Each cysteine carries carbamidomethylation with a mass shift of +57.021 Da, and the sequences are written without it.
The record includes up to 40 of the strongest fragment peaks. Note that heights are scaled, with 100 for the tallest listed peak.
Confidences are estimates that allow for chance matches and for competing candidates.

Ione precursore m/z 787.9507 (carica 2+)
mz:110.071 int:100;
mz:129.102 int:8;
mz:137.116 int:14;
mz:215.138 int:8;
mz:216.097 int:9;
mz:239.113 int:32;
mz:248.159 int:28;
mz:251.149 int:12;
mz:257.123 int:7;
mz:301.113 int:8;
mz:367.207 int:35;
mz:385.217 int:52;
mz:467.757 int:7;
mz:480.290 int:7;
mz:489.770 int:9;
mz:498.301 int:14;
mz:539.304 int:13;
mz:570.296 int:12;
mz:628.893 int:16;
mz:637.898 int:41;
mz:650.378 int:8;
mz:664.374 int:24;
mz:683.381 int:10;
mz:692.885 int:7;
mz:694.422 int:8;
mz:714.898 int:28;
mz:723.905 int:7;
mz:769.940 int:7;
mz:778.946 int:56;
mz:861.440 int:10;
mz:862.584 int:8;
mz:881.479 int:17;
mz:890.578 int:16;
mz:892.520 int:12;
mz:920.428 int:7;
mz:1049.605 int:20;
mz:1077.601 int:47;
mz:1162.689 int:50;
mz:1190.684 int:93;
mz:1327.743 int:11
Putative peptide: GQDIRIPTPVIHTK, probability 0.99
Mods: none; Chemical formula: C70H119N21O20; Theoretical neutral mass: 1573.8940 Da; Error: -4.6 ppm; Intensity explained: 87%; Cleavages seen: 9 of 13; Protein: Creatine kinase U-type, mitochondrial (CKMT1A, P12532); Position in protein: 403-416; Organism: Homo sapiens; Observed mass: 1573.887 Da; Order not fixed by the main ion series: G1-D3, I4-R5, P7-T8
Peak annotations:
Imm-H 110.071
y1-H2O 129.102
internal HT 239.113
y2 248.159
internal IH 251.149
b3 301.113
y3-H2O 367.207
y3 385.217
y4-H2O 480.290
b9++ 489.770
y4 498.301
b10++ 539.304
b5 570.296
y11-H2O++ 628.893
y11++ 637.898
b12++ 664.374
b6 683.381
y6 694.422
b13++ 714.898
precursor-H2O++ 778.946
b8 881.479
y8 892.520
a10 1049.605
b10 1077.601
a11 1162.689
b11 1190.684
b12 1327.743

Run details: Sample species: Homo sapiens. Recorded for this sample: strain: HEK293; material: cells; extract: total proteome; method: SILAC labelling; fraction: 09. Digest: trypsin. Ion dissociation was performed by HCD.